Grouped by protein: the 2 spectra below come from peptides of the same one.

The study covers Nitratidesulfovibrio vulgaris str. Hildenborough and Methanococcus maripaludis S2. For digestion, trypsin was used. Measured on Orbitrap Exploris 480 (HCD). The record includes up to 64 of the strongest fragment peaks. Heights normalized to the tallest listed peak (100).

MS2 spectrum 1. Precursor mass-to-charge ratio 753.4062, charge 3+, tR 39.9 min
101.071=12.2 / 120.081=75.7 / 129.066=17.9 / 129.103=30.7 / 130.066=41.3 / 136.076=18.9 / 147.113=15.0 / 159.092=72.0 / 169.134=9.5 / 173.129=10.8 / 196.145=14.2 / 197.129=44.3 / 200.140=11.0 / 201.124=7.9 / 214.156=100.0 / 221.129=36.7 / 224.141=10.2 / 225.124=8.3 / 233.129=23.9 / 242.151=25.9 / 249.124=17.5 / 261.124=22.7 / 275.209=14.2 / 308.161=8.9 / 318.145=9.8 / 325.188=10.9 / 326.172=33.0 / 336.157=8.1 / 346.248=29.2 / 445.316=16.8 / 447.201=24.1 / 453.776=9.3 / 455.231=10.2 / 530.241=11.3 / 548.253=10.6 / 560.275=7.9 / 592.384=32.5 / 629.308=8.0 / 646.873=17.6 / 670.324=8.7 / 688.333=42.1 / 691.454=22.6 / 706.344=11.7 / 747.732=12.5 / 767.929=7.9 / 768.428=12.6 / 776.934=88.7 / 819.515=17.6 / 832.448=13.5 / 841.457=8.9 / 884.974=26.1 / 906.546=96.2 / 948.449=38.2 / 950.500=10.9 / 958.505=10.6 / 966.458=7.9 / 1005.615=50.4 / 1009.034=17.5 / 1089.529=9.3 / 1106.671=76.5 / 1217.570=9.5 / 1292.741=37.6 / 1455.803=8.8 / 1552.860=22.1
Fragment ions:
  101.071 a_1
  120.081 immonium F
  129.103 y_1-H2O
  136.076 immonium Y
  147.113 y_1
  159.092 immonium W
  173.129 int(TV-CO)
  200.140 int(AK)
  201.124 int(TV)
  214.156 a_2
  221.129 int(TF-CO)
  224.141 b_2-H2O
  225.124 b_2-NH3
  233.129 int(PY-CO)
  242.151 b_2
  249.124 int(TF)
  261.124 int(PY)
  275.209 y_2
  318.145 int(TFS-H2O)
  325.188 b_3-H2O
  326.172 b_3-NH3
  336.157 int(TFS)
  346.248 y_3
  445.316 y_4
  453.776 y_8 2+
  548.253 int(PYWT)
  560.275 b_5-NH3
  592.384 y_5
  646.873 y_11 2+
  688.333 b_6-H2O
  691.454 y_6
  706.344 b_6
  747.732 parent-NH3 3+
  767.929 y_13-H2O 2+
  768.428 y_13-H2O 2+ isotope
  776.934 y_13 2+
  819.515 y_7
  832.448 y_14-H2O 2+
  841.457 y_14 2+
  884.974 y_15 2+
  906.546 y_8
  948.449 b_8-H2O
  958.505 y_16 2+
  966.458 b_8
  1005.615 y_9
  1009.034 y_17 2+
  1106.671 y_10
  1292.741 y_11
  1455.803 y_12
  1552.860 y_13
Peptide: QITFSEPYWTVSQVFVAKK
ID confidence: 99%

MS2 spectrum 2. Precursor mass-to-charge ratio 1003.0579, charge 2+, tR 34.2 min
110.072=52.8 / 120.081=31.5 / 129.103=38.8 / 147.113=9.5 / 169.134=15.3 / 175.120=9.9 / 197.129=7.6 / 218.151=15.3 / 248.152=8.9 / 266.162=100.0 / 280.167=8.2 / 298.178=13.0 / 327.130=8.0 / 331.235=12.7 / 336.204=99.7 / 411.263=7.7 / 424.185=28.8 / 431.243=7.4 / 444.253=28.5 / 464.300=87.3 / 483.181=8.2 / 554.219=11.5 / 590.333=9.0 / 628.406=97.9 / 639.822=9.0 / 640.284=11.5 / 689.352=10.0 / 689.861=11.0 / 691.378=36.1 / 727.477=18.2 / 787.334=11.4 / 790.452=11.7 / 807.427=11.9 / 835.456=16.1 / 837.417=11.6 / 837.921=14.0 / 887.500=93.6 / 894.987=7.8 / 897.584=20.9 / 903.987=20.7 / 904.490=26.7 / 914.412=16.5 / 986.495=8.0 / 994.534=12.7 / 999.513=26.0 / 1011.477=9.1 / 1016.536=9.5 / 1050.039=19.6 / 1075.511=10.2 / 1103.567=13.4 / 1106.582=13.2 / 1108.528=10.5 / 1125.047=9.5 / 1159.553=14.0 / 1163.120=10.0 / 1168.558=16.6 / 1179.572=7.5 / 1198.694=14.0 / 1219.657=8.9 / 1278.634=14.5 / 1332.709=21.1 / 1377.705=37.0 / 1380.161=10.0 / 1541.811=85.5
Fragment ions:
  110.072 immonium H
  129.103 y_1-H2O
  147.113 y_1
  169.134 int(VP-CO)
  197.129 int(VP)
  218.151 y_2
  266.162 int(HK)
  280.167 int(PSL-H2O)
  298.178 int(PSL)
  331.235 y_3
  336.204 b_3
  411.263 int(PSLL)
  464.300 b_4
  628.406 y_6
  639.822 b_11 2+
  689.352 b_12 2+
  727.477 y_7
  807.427 b_7
  835.456 y_15 2+
  894.987 y_16-H2O 2+
  897.584 y_9
  903.987 y_16 2+
  904.490 y_16 2+ isotope
  994.534 parent-NH3 2+
  1108.528 b_9
  1198.694 y_11
  1278.634 b_11
  1377.705 b_12
  1541.811 y_14
Peptide: VVHKPMDWDGIVPSLLAK
ID confidence: 99%

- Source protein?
  Amino acid ABC transporter, periplasmic amino acid-binding protein (DVU_0386, Q72F29, Nitratidesulfovibrio vulgaris).

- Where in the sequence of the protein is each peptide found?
  VVHKPMDWDGIVPSLLAK (67-84), QITFSEPYWTVSQVFVAKK (102-120).

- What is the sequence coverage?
  They account for 37 of the protein's 249 residues (15%).